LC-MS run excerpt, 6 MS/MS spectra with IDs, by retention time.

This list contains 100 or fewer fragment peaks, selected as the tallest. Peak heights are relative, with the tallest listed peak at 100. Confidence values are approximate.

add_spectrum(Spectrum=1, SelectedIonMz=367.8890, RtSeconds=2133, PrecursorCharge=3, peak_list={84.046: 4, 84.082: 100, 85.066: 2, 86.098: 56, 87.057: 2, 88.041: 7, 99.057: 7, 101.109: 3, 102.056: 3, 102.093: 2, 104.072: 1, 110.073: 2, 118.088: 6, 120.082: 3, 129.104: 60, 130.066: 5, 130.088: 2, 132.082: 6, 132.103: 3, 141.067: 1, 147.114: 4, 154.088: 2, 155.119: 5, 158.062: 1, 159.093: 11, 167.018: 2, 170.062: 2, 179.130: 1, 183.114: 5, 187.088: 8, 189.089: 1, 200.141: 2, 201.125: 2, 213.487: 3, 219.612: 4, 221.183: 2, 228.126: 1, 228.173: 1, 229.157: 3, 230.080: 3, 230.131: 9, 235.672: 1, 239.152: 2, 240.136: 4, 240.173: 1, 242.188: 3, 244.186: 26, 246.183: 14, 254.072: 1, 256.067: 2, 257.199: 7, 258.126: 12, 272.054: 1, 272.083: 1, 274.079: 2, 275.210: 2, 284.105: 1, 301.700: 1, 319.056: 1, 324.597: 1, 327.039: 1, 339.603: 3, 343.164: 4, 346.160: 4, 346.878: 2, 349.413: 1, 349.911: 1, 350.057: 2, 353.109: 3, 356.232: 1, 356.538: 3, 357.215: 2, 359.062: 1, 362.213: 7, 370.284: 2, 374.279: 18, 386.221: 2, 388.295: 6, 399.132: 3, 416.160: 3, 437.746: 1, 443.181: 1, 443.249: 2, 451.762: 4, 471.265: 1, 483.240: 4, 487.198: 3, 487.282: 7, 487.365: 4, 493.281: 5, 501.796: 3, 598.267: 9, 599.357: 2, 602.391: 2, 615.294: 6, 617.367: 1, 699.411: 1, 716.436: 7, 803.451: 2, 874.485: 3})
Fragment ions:
- y1 +V, 118.088
- y2 +K, 246.183
- y3 +K, 374.279
- y4 +I, 487.365
- y4^2, 244.186
- y5 +D, 602.391
- y5^2, 301.700
- y6 +N, 716.436
- y7^2 +W, 451.762
- y8^2 +A, 487.282
- b2 +KA, 200.141
- b3 +W, 386.221
- b5 +ND, 615.294
- y2-18, 228.173
- y2-17, 229.157
- y3-17^2, 179.130
- y4-17^2, 235.672
- y6-17, 699.411
- y7-17^2, 443.249
- b2-17, 183.114
- b4-17, 483.240
- b5-17, 598.267
- a1, 101.109
- parent-17^3, 362.213
- int NDI, 343.164
- int DIK, 357.215
- int IKK, 370.284
- int WND, 416.160
- int NDIK, 471.265
- int AWND, 487.198
- imm. K-17, 84.082
- imm. L/I, 86.098
- imm. N, 87.057
- imm. D, 88.041
- imm. W, 159.093
Proposed peptide: KAWNDIKKV
Confidence in the match: near certain
Modifications: none
Theoretical neutral mass: 1100.6342 Da
Species: Homo sapiens
Measured neutral mass: 1100.645 Da

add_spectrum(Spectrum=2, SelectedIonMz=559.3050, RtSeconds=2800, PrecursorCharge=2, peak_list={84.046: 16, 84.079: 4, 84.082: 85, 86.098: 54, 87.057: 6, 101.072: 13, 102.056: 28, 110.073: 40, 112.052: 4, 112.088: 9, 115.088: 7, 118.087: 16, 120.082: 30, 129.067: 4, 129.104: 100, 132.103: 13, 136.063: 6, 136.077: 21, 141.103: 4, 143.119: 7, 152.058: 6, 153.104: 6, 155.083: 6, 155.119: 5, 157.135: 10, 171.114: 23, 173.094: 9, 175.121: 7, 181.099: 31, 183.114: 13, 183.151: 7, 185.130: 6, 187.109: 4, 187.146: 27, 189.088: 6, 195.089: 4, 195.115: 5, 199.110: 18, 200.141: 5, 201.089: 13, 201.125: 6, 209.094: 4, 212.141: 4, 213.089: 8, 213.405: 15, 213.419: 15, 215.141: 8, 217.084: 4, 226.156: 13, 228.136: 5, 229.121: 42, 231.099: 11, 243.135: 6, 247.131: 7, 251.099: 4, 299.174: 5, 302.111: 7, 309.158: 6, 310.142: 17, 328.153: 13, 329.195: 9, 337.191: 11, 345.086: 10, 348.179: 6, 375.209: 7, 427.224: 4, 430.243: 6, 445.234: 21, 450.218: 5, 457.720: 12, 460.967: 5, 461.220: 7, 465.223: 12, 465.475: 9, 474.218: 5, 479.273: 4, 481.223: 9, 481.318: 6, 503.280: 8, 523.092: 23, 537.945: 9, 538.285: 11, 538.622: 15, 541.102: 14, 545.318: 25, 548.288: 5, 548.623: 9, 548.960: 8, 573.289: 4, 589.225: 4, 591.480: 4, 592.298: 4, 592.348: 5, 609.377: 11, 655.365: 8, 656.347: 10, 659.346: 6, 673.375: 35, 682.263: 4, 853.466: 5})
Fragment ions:
- y1 +V, 118.087
- y2 +E, 247.131
- y3 +T, 348.179
- y4 +P, 445.234
- y5 +Q, 573.289
- b3 +KM[+15.9949]V, 375.209
- b5 +AV, 545.318
- b6 +Q, 673.375
- b6^2, 337.191
- y2-18, 229.121
- y4-18, 427.224
- b2-64, 212.141
- b5-64, 481.318
- b6-64, 609.377
- b6-18, 655.365
- b6-17, 656.347
- b8-18, 853.466
- imm. E-18, 84.046
- imm. K-17, 84.082
- imm. Q, 101.072
- imm. E, 102.056
Proposed peptide: KM[+15.9949]VAVQPTEV
Confidence in the match: near certain
Modifications: oxidation on M2
Theoretical neutral mass: 1116.5849 Da
Species: Homo sapiens
Measured neutral mass: 1116.595 Da

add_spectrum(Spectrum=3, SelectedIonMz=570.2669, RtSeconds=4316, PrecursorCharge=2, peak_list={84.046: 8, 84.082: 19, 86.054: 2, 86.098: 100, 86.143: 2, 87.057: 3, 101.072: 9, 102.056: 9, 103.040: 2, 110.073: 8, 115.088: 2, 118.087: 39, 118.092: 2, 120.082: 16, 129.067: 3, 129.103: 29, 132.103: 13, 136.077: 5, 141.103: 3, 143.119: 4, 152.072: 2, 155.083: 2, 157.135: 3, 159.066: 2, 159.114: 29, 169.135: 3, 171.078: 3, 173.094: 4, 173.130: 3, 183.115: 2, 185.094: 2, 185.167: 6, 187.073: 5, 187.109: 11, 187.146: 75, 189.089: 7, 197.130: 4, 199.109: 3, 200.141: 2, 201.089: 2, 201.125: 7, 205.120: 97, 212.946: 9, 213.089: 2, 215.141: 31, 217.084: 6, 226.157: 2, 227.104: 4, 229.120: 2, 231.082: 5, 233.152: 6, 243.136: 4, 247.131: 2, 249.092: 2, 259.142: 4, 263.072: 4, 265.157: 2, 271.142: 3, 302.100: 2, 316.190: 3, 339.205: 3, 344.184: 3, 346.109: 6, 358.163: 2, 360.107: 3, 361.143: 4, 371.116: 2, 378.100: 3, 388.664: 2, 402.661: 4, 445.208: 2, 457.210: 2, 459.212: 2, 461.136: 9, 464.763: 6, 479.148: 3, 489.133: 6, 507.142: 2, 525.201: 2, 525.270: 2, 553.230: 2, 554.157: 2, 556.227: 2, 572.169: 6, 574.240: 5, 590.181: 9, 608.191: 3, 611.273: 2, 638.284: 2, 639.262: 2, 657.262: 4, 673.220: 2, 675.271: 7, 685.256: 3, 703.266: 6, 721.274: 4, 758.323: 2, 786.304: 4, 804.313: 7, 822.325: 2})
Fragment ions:
- y1 +V, 118.087
- y2 +S, 205.120
- b2 +TL, 215.141
- b3 +E, 344.184
- b4 +D, 459.212
- b5 +D, 574.240
- b6 +M[+15.9949], 721.274
- b7 +T, 822.325
- y2-18, 187.109
- b2-18, 197.130
- b5-18, 556.227
- b6-18, 703.266
- b7-64, 758.323
- b7-18, 804.313
- a2, 187.146
- a3, 316.190
- int IS-28, 173.130
- int IS-18, 183.115
- int IS, 201.125
- int M[+15.9949]T-18, 231.082
- int LE, 243.136
- int M[+15.9949]T, 249.092
- int DM[+15.9949], 263.072
- int LED, 358.163
- int EDD, 360.107
- int DDM[+15.9949], 378.100
- int DDM[+15.9949]T, 479.148
- int EDDM[+15.9949], 507.142
- imm. E-18, 84.046
- imm. L/I, 86.098
- imm. E, 102.056
Proposed peptide: TLEDDM[+15.9949]TISV
Confidence in the match: near certain
Modifications: oxidation on M6
Theoretical neutral mass: 1138.5064 Da
Species: Homo sapiens
Measured neutral mass: 1138.519 Da

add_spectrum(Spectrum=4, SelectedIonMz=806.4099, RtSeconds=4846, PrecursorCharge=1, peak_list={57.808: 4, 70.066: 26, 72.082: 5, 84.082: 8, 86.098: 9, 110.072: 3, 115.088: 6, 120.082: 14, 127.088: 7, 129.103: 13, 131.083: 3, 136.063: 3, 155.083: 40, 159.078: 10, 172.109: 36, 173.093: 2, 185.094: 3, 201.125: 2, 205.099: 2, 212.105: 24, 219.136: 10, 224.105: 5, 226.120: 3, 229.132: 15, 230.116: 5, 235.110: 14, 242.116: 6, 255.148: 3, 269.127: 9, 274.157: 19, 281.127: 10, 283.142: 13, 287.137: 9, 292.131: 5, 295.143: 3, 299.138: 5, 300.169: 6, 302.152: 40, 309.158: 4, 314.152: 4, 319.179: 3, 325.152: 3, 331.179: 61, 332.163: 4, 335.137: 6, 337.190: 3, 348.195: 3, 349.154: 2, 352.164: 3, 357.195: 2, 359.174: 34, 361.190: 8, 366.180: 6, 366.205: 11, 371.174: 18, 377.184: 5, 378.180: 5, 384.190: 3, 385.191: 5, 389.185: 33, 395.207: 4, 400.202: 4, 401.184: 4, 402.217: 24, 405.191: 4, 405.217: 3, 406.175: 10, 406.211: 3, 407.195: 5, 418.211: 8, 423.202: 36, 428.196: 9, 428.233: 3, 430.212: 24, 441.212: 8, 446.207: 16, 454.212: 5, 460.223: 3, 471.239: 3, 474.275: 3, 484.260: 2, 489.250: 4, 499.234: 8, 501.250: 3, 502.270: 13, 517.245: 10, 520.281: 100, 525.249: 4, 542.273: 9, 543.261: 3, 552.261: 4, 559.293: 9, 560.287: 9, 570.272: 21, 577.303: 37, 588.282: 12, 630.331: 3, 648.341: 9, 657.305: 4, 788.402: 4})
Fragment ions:
- y2 +SL, 219.136
- y3 +F, 366.205
- y5 +PG, 520.281
- y6 +G, 577.303
- y7 +A, 648.341
- b2 +SA, 159.078
- b3 +A, 230.116
- b4 +G, 287.137
- b5 +P, 384.190
- b6 +G, 441.212
- b7 +F, 588.282
- y2-18, 201.125
- y3-18, 348.195
- y4-18, 405.217
- y5-18, 502.270
- y6-18, 559.293
- y7-18, 630.331
- b4-18, 269.127
- b5-18, 366.180
- b6-18, 423.202
- b7-18, 570.272
- b8-18, 657.305
- a2, 131.083
- a7, 560.287
- parent-18, 788.402
- int GPG, 212.105
- int AGP, 226.120
- int AGPG, 283.142
- int GFS, 292.131
- int PGF, 302.152
- int GPGF, 359.174
- int PGFS, 389.185
- imm. P, 70.066
- imm. L/I, 86.098
- imm. F, 120.082
Proposed peptide: SAAGPGFSL
Confidence in the match: near certain
Modifications: none
Theoretical neutral mass: 805.3970 Da
Measured neutral mass: 805.403 Da

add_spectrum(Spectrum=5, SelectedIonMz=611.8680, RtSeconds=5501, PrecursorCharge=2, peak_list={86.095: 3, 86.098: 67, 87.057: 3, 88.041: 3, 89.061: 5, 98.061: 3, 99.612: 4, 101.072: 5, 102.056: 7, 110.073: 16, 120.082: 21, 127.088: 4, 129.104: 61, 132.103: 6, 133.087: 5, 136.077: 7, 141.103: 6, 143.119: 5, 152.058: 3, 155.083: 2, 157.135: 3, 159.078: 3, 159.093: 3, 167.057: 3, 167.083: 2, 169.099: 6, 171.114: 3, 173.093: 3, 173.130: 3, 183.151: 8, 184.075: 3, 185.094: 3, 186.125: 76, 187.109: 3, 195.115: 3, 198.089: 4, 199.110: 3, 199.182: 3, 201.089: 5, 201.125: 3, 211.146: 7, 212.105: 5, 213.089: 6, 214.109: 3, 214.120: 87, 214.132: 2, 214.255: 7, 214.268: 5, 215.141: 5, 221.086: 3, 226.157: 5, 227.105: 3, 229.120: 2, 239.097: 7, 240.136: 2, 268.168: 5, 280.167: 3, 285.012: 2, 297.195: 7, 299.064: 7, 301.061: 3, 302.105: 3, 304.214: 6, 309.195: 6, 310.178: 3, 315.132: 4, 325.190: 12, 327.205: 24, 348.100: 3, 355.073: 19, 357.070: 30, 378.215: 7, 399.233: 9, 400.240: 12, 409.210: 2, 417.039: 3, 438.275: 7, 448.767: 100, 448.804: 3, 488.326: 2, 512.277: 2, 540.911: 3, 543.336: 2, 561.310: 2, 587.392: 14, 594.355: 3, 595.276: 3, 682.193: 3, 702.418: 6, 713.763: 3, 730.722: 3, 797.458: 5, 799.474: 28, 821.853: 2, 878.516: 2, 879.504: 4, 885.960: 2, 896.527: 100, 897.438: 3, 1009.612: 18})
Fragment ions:
- y4, 488.326
- y5 +V, 587.392
- y6 +D, 702.418
- y7 +P, 799.474
- y7^2, 400.240
- y8 +P, 896.527
- y8^2, 448.767
- y9 +L, 1009.612
- b2 +NV, 214.120
- b3 +L, 327.205
- y8-18, 878.516
- y8-17, 879.504
- b3-18, 309.195
- b3-17, 310.178
- a1, 87.057
- a2, 186.125
- int LP-28, 183.151
- int PD-28, 185.094
- int PP, 195.115
- int LP, 211.146
- int PD, 213.089
- int LT, 215.141
- int PPDV, 409.210
- imm. L/I, 86.098
- imm. D, 88.041
Proposed peptide: NVLPPDVLTRV
Confidence in the match: near certain
Modifications: none
Theoretical neutral mass: 1221.7081 Da
Species: Homo sapiens
Measured neutral mass: 1221.721 Da

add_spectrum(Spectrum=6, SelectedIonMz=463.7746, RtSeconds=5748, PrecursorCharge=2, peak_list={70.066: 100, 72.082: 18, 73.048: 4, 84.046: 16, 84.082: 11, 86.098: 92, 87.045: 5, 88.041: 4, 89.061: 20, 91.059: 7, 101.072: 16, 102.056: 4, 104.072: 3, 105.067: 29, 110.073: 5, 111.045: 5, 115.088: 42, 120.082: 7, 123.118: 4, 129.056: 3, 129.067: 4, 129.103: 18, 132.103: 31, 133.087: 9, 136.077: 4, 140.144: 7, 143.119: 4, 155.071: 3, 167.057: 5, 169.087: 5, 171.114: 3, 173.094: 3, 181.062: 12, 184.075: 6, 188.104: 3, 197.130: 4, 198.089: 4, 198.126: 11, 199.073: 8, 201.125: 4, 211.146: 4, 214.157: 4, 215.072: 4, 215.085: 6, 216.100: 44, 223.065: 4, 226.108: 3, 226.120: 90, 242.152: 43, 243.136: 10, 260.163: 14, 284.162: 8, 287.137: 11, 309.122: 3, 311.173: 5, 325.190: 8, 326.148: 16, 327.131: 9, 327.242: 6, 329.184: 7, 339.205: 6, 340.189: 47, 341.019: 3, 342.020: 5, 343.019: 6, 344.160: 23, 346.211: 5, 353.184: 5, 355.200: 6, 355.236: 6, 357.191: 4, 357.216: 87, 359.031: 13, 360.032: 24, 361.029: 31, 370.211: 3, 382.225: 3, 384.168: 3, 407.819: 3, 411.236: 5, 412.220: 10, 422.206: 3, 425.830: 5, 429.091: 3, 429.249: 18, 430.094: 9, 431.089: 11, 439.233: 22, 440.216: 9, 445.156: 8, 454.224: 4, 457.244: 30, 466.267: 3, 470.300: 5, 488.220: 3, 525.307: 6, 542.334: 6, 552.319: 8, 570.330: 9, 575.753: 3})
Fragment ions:
- y1 +L, 132.103
- y2 +Q, 260.163
- y3 +P, 357.216
- y4 +I, 470.300
- b2 +SQ, 216.100
- b3 +A, 287.137
- b4 +G, 344.160
- b5 +I, 457.244
- b6 +I, 570.330
- y2-18, 242.152
- y2-17, 243.136
- y3-18, 339.205
- y3-17, 340.189
- b2-18, 198.089
- b2-17, 199.073
- b4-18, 326.148
- b4-17, 327.131
- b5-18, 439.233
- b5-17, 440.216
- b6-18, 552.319
- a2, 188.104
- a5, 429.249
- a6, 542.334
- int AG, 129.067
- int GI-28, 143.119
- int GI, 171.114
- int PQ-28, 198.126
- int IP, 211.146
- int PQ, 226.120
- int AGII, 355.236
- int QAGI, 370.211
- imm. P, 70.066
- imm. Q-17, 84.046
- imm. L/I, 86.098
- imm. Q, 101.072
Proposed peptide: SQAGIIPQL
Confidence in the match: near certain
Modifications: none
Theoretical neutral mass: 925.5233 Da
Species: Homo sapiens
Measured neutral mass: 925.535 Da

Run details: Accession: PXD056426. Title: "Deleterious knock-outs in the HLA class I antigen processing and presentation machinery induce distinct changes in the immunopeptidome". The sample originates from Homo sapiens. The study examines how knocking out single genes of the HLA class I antigen processing and presentation machinery (B2M, TAP1, TAP2, TAPBP, IRF2, PDIA3, ERAP1, GANAB, SPPL3, CANX, CALR) in isogenic HAP1 cells changes the presented immunopeptidome compared with wild type cells. Three biological replicates per clone were immunoprecipitated for HLA-I peptides and measured by DDA and DIA, alongside shotgun proteomics. HLA-I complexes immunoprecipitated with cross-linked W6/32 antibody from 10^8 cells, C18 desalting, iRT spike-in; Easy-nLC 1200 with 450 mm C18 column, 120 min gradient, Q Exactive HF-X, DDA Top20 and DIA. Sample conditions: strain: HAP1; material: cultured cells; extract: HLA class I immunopeptides (W6/32 immunoprecipitation). The peptides under study were measured in the absence of a protease digestion step. Precursors were fragmented using HCD.